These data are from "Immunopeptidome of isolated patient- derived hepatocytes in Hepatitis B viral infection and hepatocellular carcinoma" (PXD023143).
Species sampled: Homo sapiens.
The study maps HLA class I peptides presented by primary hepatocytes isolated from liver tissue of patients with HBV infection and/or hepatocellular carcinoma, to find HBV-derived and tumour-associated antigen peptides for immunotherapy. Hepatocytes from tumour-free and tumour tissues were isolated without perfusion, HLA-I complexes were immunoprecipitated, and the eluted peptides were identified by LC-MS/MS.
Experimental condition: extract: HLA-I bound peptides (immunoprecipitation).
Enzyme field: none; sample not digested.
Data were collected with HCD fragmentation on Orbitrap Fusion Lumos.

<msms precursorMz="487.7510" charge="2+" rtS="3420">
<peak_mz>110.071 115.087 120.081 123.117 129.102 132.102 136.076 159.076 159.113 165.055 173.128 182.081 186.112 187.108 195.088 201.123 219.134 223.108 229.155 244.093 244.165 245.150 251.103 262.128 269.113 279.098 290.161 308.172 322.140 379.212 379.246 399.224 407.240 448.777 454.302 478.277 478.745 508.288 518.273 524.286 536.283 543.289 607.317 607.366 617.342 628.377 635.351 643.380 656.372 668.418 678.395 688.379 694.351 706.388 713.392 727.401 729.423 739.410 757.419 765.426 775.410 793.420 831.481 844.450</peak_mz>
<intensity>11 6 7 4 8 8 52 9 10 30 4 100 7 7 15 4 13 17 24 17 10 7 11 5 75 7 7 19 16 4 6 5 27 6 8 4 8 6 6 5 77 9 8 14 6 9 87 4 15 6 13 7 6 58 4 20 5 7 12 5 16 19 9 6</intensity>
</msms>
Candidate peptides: {"HGLVEVASY": 0.99}
Elemental formula: C44H67N11O14
Calculated mass: 973.4869 Da
Mass error: +0.6 ppm
Intensity explained: 65%
Bond coverage: 7 of 8
Source protein: Growth arrest and DNA damage-inducible protein GADD45 beta (GADD45B, O75293)
Position in protein: 133-141
Organism: Homo sapiens
Stretches of unproven order: H1-G2
Ion assignments: 182.081 (y1); 269.113 (y2); 195.088 (b2); 308.172 (b3); 407.240 (b4); 536.283 (b5); 635.351 (b6); 706.388 (b7); 793.420 (b8); 251.103 (y2-H2O); 322.140 (y3-H2O); 290.161 (b3-H2O); 518.273 (b5-H2O); 617.342 (b6-H2O); 688.379 (b7-H2O); 775.410 (b8-H2O); 379.246 (a4); 508.288 (a5); 678.395 (a7); 765.426 (a8); 478.745 (precursor-H2O++); 159.076 (int AS); 399.224 (int GLVE); 110.071 (imm(H)); 136.076 (imm(Y))